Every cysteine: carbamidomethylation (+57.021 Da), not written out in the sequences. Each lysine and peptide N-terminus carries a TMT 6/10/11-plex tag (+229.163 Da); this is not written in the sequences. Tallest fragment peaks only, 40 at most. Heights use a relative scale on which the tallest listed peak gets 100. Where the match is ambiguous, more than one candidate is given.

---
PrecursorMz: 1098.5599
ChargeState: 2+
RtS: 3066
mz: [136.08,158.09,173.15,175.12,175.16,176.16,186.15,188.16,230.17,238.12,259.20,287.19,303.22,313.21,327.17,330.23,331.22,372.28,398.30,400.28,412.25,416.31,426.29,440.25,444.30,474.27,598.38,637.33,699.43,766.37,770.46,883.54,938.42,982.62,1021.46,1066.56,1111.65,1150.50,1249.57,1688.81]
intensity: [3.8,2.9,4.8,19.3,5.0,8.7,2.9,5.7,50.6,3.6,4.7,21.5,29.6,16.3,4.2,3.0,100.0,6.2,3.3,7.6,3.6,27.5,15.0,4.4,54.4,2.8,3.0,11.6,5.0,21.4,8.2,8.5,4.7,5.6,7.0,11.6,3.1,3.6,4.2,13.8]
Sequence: TIPGTALVEM(ox)GDEYAVER (0.99)
Calculated monoisotopic mass: 2195.0983 Da
Precursor mass error: +3.2 ppm
Matched intensity: 81%
Cleavages seen: 13 of 17
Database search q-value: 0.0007
Neutral mass: 2195.105 Da
Order not shown by the fragments: P3-G4, G11-D12, A15-E17
Assigned peaks:
136.08,imm Y
158.09,y1-NH3
175.12,y1
230.17,cleaved tag
303.22,a1
327.17,int PGTA
331.22,b1
416.31,a2
426.29,b2-H2O
440.25,int PGTAL
444.30,b2
474.27,y4
598.38,b4
637.33,y5
699.43,b5
766.37,y6
770.46,b6
883.54,b7
938.42,y8
982.62,b8
1021.46,y9-CH4SO
1066.56,precursor-CH4SO 2+
1111.65,b9
1150.50,y10-CH4SO
1249.57,y11-CH4SO
1688.81,y16-CH4SO

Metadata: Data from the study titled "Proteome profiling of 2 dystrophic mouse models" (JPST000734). The sample was obtained from Mus musculus. The sample: strain: C57BL/6 background; material: tibialis anterior muscle; health: mixed: healthy and Duchenne muscular dystrophy models; time: 16 weeks of age; multiplexed genotypes: wild type, mdx, mdx52 (3 mice each); fraction: IEF fraction 20. Proteolysis was carried out with trypsin. The instrument in this experiment was Q Exactive; ions were fragmented by HCD.